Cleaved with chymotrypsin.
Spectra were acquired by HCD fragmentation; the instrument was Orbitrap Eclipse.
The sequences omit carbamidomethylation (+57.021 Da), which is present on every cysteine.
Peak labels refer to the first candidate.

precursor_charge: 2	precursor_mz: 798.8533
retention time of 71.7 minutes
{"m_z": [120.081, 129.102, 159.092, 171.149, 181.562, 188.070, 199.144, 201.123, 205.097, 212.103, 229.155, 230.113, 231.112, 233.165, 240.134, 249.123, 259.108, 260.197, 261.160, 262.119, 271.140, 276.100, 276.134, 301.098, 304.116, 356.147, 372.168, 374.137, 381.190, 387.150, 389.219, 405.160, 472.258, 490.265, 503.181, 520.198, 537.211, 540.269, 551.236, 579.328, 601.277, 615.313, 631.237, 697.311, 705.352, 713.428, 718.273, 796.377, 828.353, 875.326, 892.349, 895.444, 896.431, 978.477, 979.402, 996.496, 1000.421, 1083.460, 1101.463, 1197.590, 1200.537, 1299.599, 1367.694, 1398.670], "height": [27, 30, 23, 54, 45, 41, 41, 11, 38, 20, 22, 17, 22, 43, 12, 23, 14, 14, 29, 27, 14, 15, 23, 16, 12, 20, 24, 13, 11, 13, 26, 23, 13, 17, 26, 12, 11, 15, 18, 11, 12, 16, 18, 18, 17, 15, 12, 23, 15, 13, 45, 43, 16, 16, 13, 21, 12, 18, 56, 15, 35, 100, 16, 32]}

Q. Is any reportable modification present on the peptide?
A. Yep: oxidation on M10.

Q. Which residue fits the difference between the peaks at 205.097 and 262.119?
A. The gap amounts to 57.022; the matching residue is glycine (G) at residue mass 57.021.

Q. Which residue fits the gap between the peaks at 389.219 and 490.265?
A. Between the peaks lies a gap of 101.046, matching threonine (T), for which the residue mass is 101.048.

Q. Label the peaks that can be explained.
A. 120.081 (Imm-F), 159.092 (Imm-W), 205.097 (y1), 233.165 (a2), 261.160 (b2), 262.119 (y2), 356.147 (int PEE), 372.168 (y3-H2O), 389.219 (b3), 472.258 (b4-H2O), 490.265 (b4), 503.181 (int PEEM[Oxidation]), 537.211 (y4), 631.237 (int PEEM[Oxidation]Q), 705.352 (b6), 828.353 (y7-CH4SO), 875.326 (y7-NH3), 892.349 (y7)

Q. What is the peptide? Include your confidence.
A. LFQTQSPEEM[Oxidation]QGW, 99%